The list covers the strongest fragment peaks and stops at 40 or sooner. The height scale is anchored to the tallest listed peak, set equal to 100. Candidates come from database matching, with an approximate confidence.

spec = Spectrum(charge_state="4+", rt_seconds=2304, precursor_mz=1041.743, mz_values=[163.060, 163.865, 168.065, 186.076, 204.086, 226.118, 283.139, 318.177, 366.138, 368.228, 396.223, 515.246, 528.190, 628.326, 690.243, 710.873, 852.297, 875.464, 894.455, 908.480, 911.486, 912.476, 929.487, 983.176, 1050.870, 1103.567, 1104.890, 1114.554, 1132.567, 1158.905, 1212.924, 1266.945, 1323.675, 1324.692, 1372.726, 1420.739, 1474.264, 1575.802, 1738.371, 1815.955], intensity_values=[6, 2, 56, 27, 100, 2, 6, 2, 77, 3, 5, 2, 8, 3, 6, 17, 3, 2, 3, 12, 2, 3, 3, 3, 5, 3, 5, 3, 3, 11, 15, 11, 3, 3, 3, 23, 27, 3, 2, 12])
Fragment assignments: 318.18 -> y3+ | 1323.68 -> y12+ | 1420.74 -> y13+ | 710.87 -> y13++ | 1815.96 -> y17+ | 908.48 -> y17++ | 515.25 -> b5+ | 628.33 -> b6+ | 929.49 -> b9+ | 1324.69 -> b13+ | 911.49 -> b9-H2O+ | 912.48 -> b9-NH3+ | 168.07 -> oxonium HexNAc-2H2O | 186.08 -> oxonium HexNAc-H2O | 204.09 -> oxonium HexNAc | 366.14 -> oxonium HexHexNAc | 528.19 -> oxonium Hex2HexNAc | 983.18 -> Y1+++ | 1050.87 -> Y2+++ | 1104.89 -> Y3+++ | 1158.91 -> Y4+++ | 1212.92 -> Y5+++ | 1372.73 -> Y0++ | 1474.26 -> Y1++ | 1575.80 -> Y2++ | 226.12 -> int PQ | 283.14 -> int PQG | 396.22 -> int IPQG
Match: IADTN[Glycan:HexNAc3Hex5]ITSIPQGLPPSLTELHLDGNK
Match confidence: very likely
Modified residues: an N-glycan of composition HexNAc3Hex5 on N5
Theoretical neutral mass: 4162.9415 Da
Matched intensity: 90%
Bond coverage: 6 of 25
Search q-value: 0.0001

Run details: Proteins were proteolysed with trypsin. The spectra were recorded with HCD fragmentation.